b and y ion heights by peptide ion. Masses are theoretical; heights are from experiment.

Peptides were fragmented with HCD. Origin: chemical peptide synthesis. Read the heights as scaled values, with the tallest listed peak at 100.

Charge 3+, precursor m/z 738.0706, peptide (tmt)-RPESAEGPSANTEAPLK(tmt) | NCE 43
293.710	19	y3^2
306.687	6	b3^2
350.203	4	b4^2
376.276	97	y1
385.722	6	b5^2
386.271	21	b1
450.243	24	b6^2
478.754	27	b7^2
489.360	42	y2
527.280	22	b8^2
570.796	35	b9^2
586.413	100	y3
606.315	14	b10^2
612.367	6	b3
657.450	29	y4
663.336	25	b11^2
699.399	3	b4
713.860	4	b12^2
770.436	4	b5
778.381	3	b13^2
786.492	7	y5
887.540	4	y6
899.478	14	b6
956.500	14	b7
1001.583	1	y7
1140.585	4	b9
1211.622	3	b10
1325.665	3	b11
1555.755	2	b13

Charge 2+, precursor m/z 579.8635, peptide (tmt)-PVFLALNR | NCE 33
175.119	94	y1
289.162	8	y2
402.246	8	y3
426.291	42	b2
473.283	21	y4
573.360	51	b3
586.367	20	y5
686.444	61	b4
733.436	43	y6
757.481	100	b5
832.504	22	y7
870.565	38	b6
984.608	31	b7

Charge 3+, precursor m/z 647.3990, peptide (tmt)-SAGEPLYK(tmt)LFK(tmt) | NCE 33
317.202	22	b1
376.276	36	y1
388.239	7	b2
445.261	7	b3
497.347	18	y4^2
523.344	34	y2
574.303	63	b4
578.878	19	y5^2
636.428	31	y3
652.884	57	b8^2
683.947	100	y7^2
709.426	32	b9^2
776.979	18	y9^2
782.961	15	b10^2
784.440	12	b6
812.497	24	y10^2
947.504	9	b7

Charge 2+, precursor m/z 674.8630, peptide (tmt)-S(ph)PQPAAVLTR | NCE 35
175.119	48	y1
276.167	5	y2
389.251	5	y3
397.169	75	b1
476.782	2	y9^2
488.319	4	y4
622.280	16	b3
630.393	5	y6
727.446	47	y7
790.370	3	b5
855.505	7	y8
861.407	6	b6
952.557	100	y9
960.475	6	b7
1073.559	2	b8

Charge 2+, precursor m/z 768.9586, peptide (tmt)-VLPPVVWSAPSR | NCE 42
175.119	10	y1
329.239	100	b1
359.204	11	y3
430.241	7	y4
442.323	41	b2
517.273	6	y5
539.375	2	b3
548.301	3	y10^2
703.352	6	y6
735.497	6	b5
802.421	4	y7
834.565	3	b6
901.489	2	y8
998.542	8	y9
1095.595	24	y10
1208.679	7	y11

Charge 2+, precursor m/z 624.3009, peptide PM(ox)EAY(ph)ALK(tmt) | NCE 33
245.095	89	b2
374.138	55	b3
376.276	100	y1
437.735	11	y5^2
445.175	30	b4
489.360	52	y2
502.257	4	y6^2
560.397	80	y3
575.774	24	y7^2
688.205	18	b5
759.242	10	b6
803.427	66	y4
872.326	6	b7
874.464	72	y5
1003.506	19	y6
1150.542	4	y7

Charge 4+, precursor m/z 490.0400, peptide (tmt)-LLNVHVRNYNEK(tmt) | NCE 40
343.254	65	b1
354.564	5	b7^3
376.276	40	y1
392.579	4	b8^3
403.758	9	b5^2
430.237	5	y8^3
453.292	2	b6^2
456.338	59	b2
505.318	23	y2
526.788	10	y6^2
531.343	5	b7^2
570.381	100	b3
576.322	46	y7^2
588.364	10	b8^2
619.361	12	y3
644.852	31	y8^2
669.450	29	b4
669.896	3	b9^2
694.386	5	y9^2
726.917	4	b10^2
751.407	4	y10^2
782.425	5	y4
791.439	1	b11^2
806.509	3	b5
807.949	1	y11^2
896.468	8	y5
905.577	1	b6

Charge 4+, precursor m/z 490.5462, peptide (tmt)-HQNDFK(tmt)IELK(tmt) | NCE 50
184.118	34	b1^2
248.147	21	b2^2
305.169	11	b3^2
362.682	16	b4^2
367.229	100	b1
376.276	48	y1
489.360	33	y2
495.288	15	b2
544.876	3	y5^2
609.331	5	b3
614.846	1	b6^2
618.402	21	y3
724.358	16	b4
731.486	7	y4
871.426	4	b5

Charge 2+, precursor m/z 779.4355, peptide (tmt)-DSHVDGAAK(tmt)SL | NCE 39
110.071	12	immonium H
345.197	76	b1
432.229	39	b2
569.288	98	b3
576.392	26	y3
647.429	27	y4
668.357	30	b4
670.372	18	b9^2
713.888	9	b10^2
718.466	10	y5
775.488	81	y6
783.383	100	b5
840.405	12	b6
890.514	49	y7
911.442	25	b7
982.479	12	b8
989.583	31	y8
1213.674	10	y10

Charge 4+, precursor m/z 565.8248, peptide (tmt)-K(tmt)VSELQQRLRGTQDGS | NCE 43
106.050	32	y1
163.071	20	y2
278.098	2	y3
294.218	20	b1^2
343.752	13	b2^2
387.268	26	b3^2
451.789	100	b4^2
476.629	10	b8^3
508.331	38	b5^2
514.324	5	b9^3
572.361	23	b6^2
585.365	3	b11^3
587.428	4	b1
619.047	18	b12^3
636.390	9	b7^2
679.860	10	y12^2
720.327	3	y7
787.898	4	y14^2
833.411	5	y8
837.432	4	y15^2
902.571	3	b4

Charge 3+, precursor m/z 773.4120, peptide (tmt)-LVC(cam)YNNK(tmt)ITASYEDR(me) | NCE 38
189.135	100	y1
304.162	52	y2
343.254	47	b1
442.323	29	b2
596.267	5	y4
602.353	15	b3
663.367	5	y9^2
675.884	36	b7^2
683.299	8	y5
720.388	10	y10^2
732.426	18	b8^2
754.337	10	y6
765.417	10	b4
777.410	5	y11^2
782.950	9	b9^2
818.468	17	b10^2
855.384	23	y7
858.941	7	y12^2
861.984	13	b11^2
879.460	7	b5
938.957	25	y13^2
943.516	8	b12^2
968.468	14	y8
988.491	26	y14^2
993.503	6	b6
1008.037	17	b13^2
1065.551	30	b14^2